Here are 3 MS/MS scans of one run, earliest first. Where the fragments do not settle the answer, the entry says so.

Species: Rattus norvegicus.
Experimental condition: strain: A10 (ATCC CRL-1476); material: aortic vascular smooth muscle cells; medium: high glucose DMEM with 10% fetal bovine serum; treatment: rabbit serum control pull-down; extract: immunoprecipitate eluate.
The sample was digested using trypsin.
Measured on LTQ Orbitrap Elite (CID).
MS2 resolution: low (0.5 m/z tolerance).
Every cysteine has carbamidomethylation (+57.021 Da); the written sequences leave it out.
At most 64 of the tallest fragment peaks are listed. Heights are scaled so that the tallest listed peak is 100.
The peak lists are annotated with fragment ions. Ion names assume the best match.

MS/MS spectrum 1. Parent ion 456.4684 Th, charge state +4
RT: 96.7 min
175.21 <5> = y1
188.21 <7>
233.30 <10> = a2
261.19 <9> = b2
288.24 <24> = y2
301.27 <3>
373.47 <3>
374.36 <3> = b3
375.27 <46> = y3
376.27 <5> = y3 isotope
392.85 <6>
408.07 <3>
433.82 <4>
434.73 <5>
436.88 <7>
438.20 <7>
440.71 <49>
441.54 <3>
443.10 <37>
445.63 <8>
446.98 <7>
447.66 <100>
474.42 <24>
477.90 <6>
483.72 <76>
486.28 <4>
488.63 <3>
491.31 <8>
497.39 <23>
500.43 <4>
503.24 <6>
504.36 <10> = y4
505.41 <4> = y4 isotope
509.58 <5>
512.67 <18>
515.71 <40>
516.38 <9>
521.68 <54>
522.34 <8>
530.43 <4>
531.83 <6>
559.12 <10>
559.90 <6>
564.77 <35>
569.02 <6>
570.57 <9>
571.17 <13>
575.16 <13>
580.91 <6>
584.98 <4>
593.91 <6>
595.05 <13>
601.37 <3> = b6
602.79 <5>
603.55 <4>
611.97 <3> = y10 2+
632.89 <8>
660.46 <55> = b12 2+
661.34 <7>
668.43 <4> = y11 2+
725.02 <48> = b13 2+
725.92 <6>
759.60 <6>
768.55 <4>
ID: LFIGGLSFETTDESLR, carrying a calcium ion in place of two protons (+37.947 Da) at an undetermined site
Confidence in the match: 90%
Neutral mass: 1821.844 Da

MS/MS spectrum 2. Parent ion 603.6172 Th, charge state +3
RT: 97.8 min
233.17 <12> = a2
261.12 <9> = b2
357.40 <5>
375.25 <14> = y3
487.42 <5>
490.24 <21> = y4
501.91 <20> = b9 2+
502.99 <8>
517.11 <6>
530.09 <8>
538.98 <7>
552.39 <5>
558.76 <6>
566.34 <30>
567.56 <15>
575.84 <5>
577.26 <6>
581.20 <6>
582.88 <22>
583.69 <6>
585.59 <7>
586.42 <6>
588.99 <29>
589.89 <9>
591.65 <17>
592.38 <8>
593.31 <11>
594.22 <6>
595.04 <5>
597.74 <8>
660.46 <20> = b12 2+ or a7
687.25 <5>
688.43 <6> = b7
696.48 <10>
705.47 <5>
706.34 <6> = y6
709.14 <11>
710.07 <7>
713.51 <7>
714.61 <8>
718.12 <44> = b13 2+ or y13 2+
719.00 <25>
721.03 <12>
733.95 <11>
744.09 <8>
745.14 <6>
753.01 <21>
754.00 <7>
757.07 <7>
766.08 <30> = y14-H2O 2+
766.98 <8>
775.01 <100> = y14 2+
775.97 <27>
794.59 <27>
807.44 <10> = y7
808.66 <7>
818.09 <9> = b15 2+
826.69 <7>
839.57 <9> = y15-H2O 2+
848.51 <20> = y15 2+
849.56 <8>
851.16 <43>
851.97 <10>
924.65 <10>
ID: LFIGGLSFETTDDSLR, carrying a calcium ion in place of two protons (+37.947 Da) at an undetermined site
Confidence in the match: 90%
Neutral mass: 1807.830 Da

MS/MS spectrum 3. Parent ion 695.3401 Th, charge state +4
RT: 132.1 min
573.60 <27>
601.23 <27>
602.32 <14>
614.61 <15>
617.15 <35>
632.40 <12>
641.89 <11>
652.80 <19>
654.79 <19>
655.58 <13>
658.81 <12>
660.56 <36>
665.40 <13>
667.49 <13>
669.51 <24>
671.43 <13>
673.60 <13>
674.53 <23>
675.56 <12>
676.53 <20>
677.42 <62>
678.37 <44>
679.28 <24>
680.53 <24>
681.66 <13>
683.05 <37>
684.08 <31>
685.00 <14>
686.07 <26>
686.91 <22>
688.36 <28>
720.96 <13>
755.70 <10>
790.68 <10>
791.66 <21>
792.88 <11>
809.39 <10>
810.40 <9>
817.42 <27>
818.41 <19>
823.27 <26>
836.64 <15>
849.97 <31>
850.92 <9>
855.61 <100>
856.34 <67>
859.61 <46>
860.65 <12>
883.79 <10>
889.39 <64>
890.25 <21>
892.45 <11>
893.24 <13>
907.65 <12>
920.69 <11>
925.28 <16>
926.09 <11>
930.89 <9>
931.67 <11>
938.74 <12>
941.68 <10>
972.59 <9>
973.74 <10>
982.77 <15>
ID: unknown
Neutral mass: 2777.331 Da